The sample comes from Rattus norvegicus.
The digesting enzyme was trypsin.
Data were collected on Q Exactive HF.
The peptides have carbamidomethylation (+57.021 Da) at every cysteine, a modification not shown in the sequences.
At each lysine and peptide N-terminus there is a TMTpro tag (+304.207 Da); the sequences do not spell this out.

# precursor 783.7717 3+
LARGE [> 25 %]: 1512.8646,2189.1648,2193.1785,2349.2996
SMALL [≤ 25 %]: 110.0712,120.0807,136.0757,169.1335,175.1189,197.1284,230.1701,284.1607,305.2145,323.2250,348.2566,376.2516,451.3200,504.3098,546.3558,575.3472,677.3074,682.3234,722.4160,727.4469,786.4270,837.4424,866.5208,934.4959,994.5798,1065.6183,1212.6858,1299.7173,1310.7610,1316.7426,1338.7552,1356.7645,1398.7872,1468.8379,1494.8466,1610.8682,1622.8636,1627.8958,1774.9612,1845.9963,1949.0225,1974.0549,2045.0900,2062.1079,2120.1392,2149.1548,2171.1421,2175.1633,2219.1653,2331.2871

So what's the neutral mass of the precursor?
Computed: 2348.293 Da. Method: (m/z − 1.00728) × 3.

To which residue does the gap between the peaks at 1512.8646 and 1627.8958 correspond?
Spacing 115.0312 -> aspartate (D), residue mass 115.0269.

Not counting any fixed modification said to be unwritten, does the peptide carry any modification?
No modification to report.

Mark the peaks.
| m/z | ion |
|---|---|
| 175.1189 | y1+ |
| 727.4469 | y6+ |
| 1316.7426 | y11+ |
| 1512.8646 | y13+ |
| 1627.8958 | y14+ |
| 1774.9612 | y15+ |
| 1845.9963 | y16+ |
| 1974.0549 | y18+ |
| 376.2516 | b1+ |
| 504.3098 | b3+ |
| 575.3472 | b4+ |
| 722.4160 | b5+ |
| 837.4424 | b6+ |
| 934.4959 | b7+ |
| 1622.8636 | b13+ |
| 1949.0225 | b16+ |
| 2062.1079 | b17+ |
| 866.5208 | y7-NH3+ |
| 994.5798 | y8-NH3+ |
| 1065.6183 | y9-NH3+ |
| 1212.6858 | y10-NH3+ |
| 1299.7173 | y11-NH3+ |
| 1398.7872 | y12-NH3+ |
| 1494.8466 | y13-H2O+ |
| 1610.8682 | y14-NH3+ |
| 2045.0900 | b17-NH3+ |
| 348.2566 | a1+ |
| 2349.2996 | parent+ |
| 169.1335 | int PV-CO |
| 197.1284 | int PV |
| 284.1607 | int PVS |
| 120.0807 | F immonium |
| 305.2145 | cleaved tag |

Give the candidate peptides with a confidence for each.
AGAAFDPVSFAQRPQTLLR
Conf.: 0.99

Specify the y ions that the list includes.
y1, y6, y11, y13, y14, y15, y16 and y18.

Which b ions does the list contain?
b1, b3, b4, b5, b6, b7, b13, b16 and b17.

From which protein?
Synaptogyrin 3 (Syngr3, D4ABK1), residues 101 to 119 (other genes whose proteins hold it: 1).